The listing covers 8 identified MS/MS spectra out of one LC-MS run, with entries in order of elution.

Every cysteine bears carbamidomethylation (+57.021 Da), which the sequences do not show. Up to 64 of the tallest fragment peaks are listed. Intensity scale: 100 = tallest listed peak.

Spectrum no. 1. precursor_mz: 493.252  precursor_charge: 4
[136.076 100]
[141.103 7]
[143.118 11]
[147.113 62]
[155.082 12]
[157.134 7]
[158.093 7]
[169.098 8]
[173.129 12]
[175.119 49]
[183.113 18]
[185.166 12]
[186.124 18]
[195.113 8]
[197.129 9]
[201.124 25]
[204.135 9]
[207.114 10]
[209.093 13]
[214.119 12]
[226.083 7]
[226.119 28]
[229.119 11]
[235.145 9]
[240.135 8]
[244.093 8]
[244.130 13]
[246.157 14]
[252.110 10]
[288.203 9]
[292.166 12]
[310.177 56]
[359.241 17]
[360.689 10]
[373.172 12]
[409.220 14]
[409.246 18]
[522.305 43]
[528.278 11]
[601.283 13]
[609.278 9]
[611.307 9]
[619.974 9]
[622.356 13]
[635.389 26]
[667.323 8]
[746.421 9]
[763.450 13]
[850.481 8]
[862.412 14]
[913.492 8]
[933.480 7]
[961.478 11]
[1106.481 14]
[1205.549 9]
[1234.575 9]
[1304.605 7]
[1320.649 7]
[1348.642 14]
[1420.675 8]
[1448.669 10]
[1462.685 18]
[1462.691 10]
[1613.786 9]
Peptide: LDKEDNRWPGHNVVYK
Match confidence: very strong
Not ruled out: -
Modifications: none; Backbone bonds with an ion: 9 of 15; Precursor neutral mass: 1968.979 Da; Order not shown by the fragments: L1-D2, E4-D5, N6-W8, P9-H11
Peaks accounted for:
  147.113 y1 +K
  310.177 y2 +Y
  409.246 y3 +V
  622.356 y5 +NV
  913.492 y8 +PGH
  1613.786 y13
  229.119 b2 +LD
  601.283 b5 +KED
  1348.642 b11
  1462.685 b12 +N
  292.166 y2-H2O
  201.124 a2
  1320.649 a11
  373.172 internal DKE
  136.076 immonium Y

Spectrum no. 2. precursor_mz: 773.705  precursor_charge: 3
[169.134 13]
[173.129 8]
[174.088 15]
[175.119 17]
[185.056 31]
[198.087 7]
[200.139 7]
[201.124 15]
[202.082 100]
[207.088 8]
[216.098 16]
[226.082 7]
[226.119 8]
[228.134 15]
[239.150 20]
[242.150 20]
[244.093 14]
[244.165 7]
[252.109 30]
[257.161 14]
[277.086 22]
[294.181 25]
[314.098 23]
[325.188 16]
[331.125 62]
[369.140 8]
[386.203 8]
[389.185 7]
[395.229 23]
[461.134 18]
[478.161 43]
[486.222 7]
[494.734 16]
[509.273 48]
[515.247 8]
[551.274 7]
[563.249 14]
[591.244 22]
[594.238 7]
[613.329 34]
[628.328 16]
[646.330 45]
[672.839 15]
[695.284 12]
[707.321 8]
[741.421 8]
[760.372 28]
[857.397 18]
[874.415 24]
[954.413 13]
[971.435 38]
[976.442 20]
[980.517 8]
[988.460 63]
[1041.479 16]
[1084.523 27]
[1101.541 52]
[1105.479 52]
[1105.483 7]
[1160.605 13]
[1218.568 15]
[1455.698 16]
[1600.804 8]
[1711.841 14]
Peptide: SNEM[+15.9949]IQKEEILNNNHNTFK
Match confidence: very strong
Not ruled out: -
Modifications: oxidation on M4; Backbone bonds with an ion: 15 of 18; Precursor neutral mass: 2318.093 Da; Order not shown by the fragments: S1-N2, K7-E8, F18-K19
Peaks accounted for:
  294.181 y2 +FK
  395.229 y3 +T
  509.273 y4 +N
  646.330 y5 +H
  760.372 y6 +N
  874.415 y7 +N
  988.460 y8 +N
  494.734 y8^2
  1101.541 y9 +L
  551.274 y9^2
  1600.804 y13
  202.082 b2 +SN
  331.125 b3 +E
  478.161 b4 +M[+15.9949]
  591.244 b5 +I
  976.442 b8 +QKE
  1105.483 b9 +E
  1218.568 b10 +I
  857.397 y7-NH3
  971.435 y8-NH3
  486.222 y8-NH3^2
  1084.523 y9-NH3
  1455.698 y12-NH3
  1711.841 y14-NH3
  185.056 b2-NH3
  314.098 b3-NH3
  461.134 b4-NH3
  1041.479 b9-CH4SO
  174.088 a2
  563.249 a5
  198.087 internal NT-H2O
  200.139 internal LN-CO
  216.098 internal NT
  226.082 internal NE-H2O
  228.134 internal LN
  242.150 internal IQ
  244.093 internal NE
  252.109 internal NH
  257.161 internal QK
  277.086 internal EM[+15.9949]
  386.203 internal QKE
  389.185 internal M[+15.9949]IQ
  515.247 internal QKEE

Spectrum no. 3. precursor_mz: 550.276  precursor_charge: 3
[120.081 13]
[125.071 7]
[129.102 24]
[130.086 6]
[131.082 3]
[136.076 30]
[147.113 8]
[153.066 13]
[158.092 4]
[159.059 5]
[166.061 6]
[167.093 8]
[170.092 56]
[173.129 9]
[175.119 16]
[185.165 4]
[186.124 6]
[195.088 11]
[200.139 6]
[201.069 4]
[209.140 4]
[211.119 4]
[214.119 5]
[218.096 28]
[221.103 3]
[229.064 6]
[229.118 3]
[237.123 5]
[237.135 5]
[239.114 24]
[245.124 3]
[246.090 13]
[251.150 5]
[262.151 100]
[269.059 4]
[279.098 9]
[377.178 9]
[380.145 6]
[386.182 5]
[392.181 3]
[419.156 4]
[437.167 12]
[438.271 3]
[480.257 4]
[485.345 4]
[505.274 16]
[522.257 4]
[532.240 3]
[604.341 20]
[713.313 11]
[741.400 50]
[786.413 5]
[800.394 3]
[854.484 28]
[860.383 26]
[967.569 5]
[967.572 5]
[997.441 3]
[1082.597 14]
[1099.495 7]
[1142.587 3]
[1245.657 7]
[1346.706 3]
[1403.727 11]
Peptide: NMGTYDIIHVKDSR
Match confidence: very strong
Not ruled out: -
Modifications: none; Backbone bonds with an ion: 12 of 13; Precursor neutral mass: 1647.806 Da; Order not shown by the fragments: N1-M2
Peaks accounted for:
  175.119 y1 +R
  262.151 y2 +S
  377.178 y3 +D
  505.274 y4 +K
  604.341 y5 +V
  741.400 y6 +H
  854.484 y7 +I
  967.569 y8 +I
  1082.597 y9 +D
  1245.657 y10 +Y
  1346.706 y11 +T
  1403.727 y12 +G
  246.090 b2 +NM
  158.092 y1-NH3
  245.124 y2-NH3
  229.064 b2-NH3
  218.096 a2
  209.140 internal HV-CO
  229.118 internal DI
  237.135 internal HV
  251.150 internal IH
  279.098 internal YD
  380.145 internal TYD
  392.181 internal YDI
  437.167 internal GTYD
  480.257 internal HVKD
  136.076 immonium Y

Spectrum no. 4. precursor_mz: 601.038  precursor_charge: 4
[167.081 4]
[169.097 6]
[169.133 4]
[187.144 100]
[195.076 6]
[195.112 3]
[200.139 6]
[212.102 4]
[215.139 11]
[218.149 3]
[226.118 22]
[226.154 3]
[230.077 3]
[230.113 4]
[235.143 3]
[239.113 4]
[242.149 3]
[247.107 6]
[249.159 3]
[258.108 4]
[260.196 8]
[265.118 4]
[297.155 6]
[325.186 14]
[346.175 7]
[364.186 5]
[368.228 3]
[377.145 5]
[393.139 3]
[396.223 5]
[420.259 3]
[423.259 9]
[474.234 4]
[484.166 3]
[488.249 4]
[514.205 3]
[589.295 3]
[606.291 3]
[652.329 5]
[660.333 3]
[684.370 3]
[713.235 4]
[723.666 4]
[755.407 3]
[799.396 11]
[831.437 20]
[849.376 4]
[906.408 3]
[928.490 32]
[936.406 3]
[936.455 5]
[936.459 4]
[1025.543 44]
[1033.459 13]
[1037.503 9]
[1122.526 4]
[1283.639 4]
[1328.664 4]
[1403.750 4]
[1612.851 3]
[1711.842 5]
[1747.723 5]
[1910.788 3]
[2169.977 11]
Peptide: TLQEEDNDKYKTHFNDYLK
Match confidence: strong
Not ruled out: -
Modifications: none; Backbone bonds with an ion: 8 of 18; Precursor neutral mass: 2400.123 Da; Order not shown by the fragments: T1-L2, Q3-K9, Y10-K11, N15-D16, L18-K19
Peaks accounted for:
  260.196 y2 +LK
  423.259 y3 +Y
  652.329 y5 +ND
  799.396 y6 +F
  936.459 y7 +H
  1037.503 y8 +T
  1328.664 y10 +YK
  215.139 b2 +TL
  2169.977 y17-NH3
  325.186 b3-H2O
  187.144 a2
  377.145 internal FND
  393.139 internal NDY
  420.259 internal KYK
  514.205 internal HFND
Probable co-eluting peptide: APQVYTIPPPKEQMAK, charge 3, m/z 599.99; its peaks: b2 169.097, y2 218.149, b3 297.155, b4 396.223, y5 606.291, b6 660.333, y7 831.437, y8 928.490, y9 1025.543

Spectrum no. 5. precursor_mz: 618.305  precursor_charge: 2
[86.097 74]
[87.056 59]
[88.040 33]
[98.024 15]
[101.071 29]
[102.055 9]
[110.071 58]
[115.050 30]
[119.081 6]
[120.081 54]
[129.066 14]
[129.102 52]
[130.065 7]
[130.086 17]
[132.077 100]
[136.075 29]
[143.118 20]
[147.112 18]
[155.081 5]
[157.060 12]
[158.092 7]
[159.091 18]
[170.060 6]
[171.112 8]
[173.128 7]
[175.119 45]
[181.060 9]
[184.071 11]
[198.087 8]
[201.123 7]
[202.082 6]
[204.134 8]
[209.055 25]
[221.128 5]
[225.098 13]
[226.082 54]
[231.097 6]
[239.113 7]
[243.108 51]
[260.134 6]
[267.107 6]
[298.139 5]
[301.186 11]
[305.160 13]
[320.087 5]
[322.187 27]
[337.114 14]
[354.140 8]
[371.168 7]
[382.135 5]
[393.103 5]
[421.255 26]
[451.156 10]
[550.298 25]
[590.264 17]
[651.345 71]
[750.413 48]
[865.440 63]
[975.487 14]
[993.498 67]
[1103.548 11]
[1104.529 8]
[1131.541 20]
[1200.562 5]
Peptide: NQQDVTEVFR
Match confidence: very strong
Not ruled out: -
Modifications: none; Backbone bonds with an ion: 8 of 9; Precursor neutral mass: 1234.595 Da; Order not shown by the fragments: N1-Q2
Peaks accounted for:
  175.119 y1 +R
  322.187 y2 +F
  421.255 y3 +V
  550.298 y4 +E
  651.345 y5 +T
  750.413 y6 +V
  865.440 y7 +D
  993.498 y8 +Q
  243.108 b2 +NQ
  371.168 b3 +Q
  158.092 y1-NH3
  305.160 y2-NH3
  975.487 y8-H2O
  1103.548 y9-H2O
  1104.529 y9-NH3
  225.098 b2-H2O
  226.082 b2-NH3
  354.140 b3-NH3
  87.056 a1
  173.128 internal VT-CO
  201.123 internal VT
  231.097 internal TE
  88.040 immonium D
  101.071 immonium Q
  102.055 immonium E
  120.081 immonium F

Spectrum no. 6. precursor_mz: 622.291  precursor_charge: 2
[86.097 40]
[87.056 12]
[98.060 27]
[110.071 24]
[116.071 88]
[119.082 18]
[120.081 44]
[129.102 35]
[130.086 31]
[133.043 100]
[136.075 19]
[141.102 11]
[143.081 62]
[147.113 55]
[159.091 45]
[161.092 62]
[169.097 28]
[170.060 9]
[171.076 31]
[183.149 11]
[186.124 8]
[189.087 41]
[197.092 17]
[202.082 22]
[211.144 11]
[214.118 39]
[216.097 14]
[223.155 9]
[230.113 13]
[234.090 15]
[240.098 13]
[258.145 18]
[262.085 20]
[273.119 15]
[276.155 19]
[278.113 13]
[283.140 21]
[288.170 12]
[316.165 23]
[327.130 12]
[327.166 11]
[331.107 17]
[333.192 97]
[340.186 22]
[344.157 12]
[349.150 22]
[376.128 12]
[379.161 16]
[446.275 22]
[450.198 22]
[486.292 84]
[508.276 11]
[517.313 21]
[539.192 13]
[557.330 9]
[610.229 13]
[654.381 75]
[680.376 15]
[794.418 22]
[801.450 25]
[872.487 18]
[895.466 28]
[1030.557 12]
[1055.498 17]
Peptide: STCTNYAIWK
Match confidence: very strong
Not ruled out: -
Modifications: only the fixed ones; Backbone bonds with an ion: 8 of 9; Precursor neutral mass: 1242.567 Da; Order not shown by the fragments: S1-T2
Peaks accounted for:
  147.113 y1 +K
  333.192 y2 +W
  446.275 y3 +I
  517.313 y4 +A
  680.376 y5 +Y
  794.418 y6 +N
  895.466 y7 +T
  1055.498 y8 +C
  189.087 b2 +ST
  129.102 y1-H2O
  130.086 y1-NH3
  316.165 y2-NH3
  171.076 b2-H2O
  331.107 b3-H2O
  161.092 a2
  349.150 internal NYA
  376.128 internal CTN
  379.161 internal TNY
  450.198 internal TNYA
  539.192 internal CTNY
  86.097 immonium L/I
  87.056 immonium N
  133.043 immonium C(cam)
  136.075 immonium Y
  159.091 immonium W

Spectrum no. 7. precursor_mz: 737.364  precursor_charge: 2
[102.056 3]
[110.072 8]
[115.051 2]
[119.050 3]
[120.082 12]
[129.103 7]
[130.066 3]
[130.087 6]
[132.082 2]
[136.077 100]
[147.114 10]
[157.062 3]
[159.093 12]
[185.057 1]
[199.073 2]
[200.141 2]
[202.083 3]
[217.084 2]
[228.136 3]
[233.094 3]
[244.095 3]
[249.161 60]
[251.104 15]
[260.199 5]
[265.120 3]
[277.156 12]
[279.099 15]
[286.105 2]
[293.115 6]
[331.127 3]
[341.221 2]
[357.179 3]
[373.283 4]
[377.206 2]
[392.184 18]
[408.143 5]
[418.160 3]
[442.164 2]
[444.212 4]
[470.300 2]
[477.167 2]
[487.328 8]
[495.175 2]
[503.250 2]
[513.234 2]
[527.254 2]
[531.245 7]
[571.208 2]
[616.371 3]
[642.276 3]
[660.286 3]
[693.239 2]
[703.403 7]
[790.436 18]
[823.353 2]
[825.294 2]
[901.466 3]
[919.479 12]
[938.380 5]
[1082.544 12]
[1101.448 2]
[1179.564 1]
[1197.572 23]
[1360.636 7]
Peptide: IYDYESSENLIK
Match confidence: strong
Not ruled out: -
Modifications: none; Backbone bonds with an ion: 11 of 11; Precursor neutral mass: 1472.713 Da; Order not shown by the fragments: none
Peaks accounted for:
  147.114 y1 +K
  260.199 y2 +I
  373.283 y3 +L
  487.328 y4 +N
  616.371 y5 +E
  703.403 y6 +S
  790.436 y7 +S
  919.479 y8 +E
  1082.544 y9 +Y
  1197.572 y10 +D
  1360.636 y11 +Y
  277.156 b2 +IY
  392.184 b3 +D
  1101.448 b9
  129.103 y1-H2O
  130.087 y1-NH3
  470.300 y4-NH3
  901.466 y8-H2O
  1179.564 y10-H2O
  249.161 a2
  199.073 internal ES-H2O
  200.141 internal NL-CO
  217.084 internal ES
  228.136 internal NL
  244.095 internal EN
  251.104 internal YD-CO
  265.120 internal YE-CO
  279.099 internal YD
  293.115 internal YE
  331.127 internal SEN
  341.221 internal NLI
  357.179 internal ENL
  408.143 internal DYE
  418.160 internal SSEN
  442.164 internal YDY
  444.212 internal SENL
  495.175 internal DYES
  571.208 internal YDYE
  102.056 immonium E
  136.077 immonium Y

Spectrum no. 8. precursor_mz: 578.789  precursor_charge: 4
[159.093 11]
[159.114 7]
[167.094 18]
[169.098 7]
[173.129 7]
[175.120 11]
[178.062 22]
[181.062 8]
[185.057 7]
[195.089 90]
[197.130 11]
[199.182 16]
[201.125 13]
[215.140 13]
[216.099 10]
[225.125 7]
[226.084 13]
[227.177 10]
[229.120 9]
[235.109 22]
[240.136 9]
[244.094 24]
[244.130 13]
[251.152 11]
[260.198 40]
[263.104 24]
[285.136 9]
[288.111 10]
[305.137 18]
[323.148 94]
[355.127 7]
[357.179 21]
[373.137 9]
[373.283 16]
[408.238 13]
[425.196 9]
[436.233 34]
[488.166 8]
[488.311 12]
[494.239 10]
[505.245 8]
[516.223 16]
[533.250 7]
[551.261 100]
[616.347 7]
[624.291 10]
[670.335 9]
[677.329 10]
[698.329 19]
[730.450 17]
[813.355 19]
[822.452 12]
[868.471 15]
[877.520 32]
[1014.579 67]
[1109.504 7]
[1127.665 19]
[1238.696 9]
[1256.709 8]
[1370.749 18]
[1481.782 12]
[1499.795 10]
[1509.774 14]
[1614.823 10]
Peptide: GHQLDFDENEIHFNKDILK
Match confidence: very strong
Not ruled out: -
Modifications: none; Backbone bonds with an ion: 15 of 18; Precursor neutral mass: 2311.127 Da; Order not shown by the fragments: G1-H2, N14-K15, L18-K19
Peaks accounted for:
  260.198 y2 +LK
  373.283 y3 +I
  488.311 y4 +D
  730.450 y6 +NK
  877.520 y7 +F
  1014.579 y8 +H
  1127.665 y9 +I
  1256.709 y10 +E
  1370.749 y11 +N
  1499.795 y12 +E
  1614.823 y13 +D
  195.089 b2 +GH
  323.148 b3 +Q
  436.233 b4 +L
  551.261 b5 +D
  698.329 b6 +F
  813.355 b7 +D
  1238.696 y10-H2O
  1481.782 y12-H2O
  305.137 b3-H2O
  533.250 b5-H2O
  167.094 a2
  408.238 a4
  670.335 a6
  199.182 internal IL-CO
  201.125 internal LD-CO
  216.099 internal EN-CO
  226.084 internal EN-H2O
  227.177 internal IL
  229.120 internal LD
  235.109 internal DF-CO
  244.094 internal EN
  244.130 internal KD
  251.152 internal IH
  263.104 internal DF
  285.136 internal HF
  355.127 internal ENE-H2O
  357.179 internal QLD
  373.137 internal ENE
  488.166 internal DENE
  494.239 internal HQLD
  505.245 internal FNKD

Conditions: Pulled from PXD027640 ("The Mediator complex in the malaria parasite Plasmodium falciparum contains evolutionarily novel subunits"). The sample under study is from Plasmodium falciparum 3D7. The study asks whether Plasmodium falciparum has a Mediator complex. It identifies interaction partners of the conserved Mediator subunit PfMed31 by co-immunoprecipitation of HA-tagged PfMed31 from parasites, followed by mass spectrometry. Only one pull-down run is deposited. Recorded for this sample: strain: 3D7; genotype: PfMed31 HA-tagged; treatment: bait: PfMed31-HA. The protease here was trypsin. Note that the instrument was Q Exactive.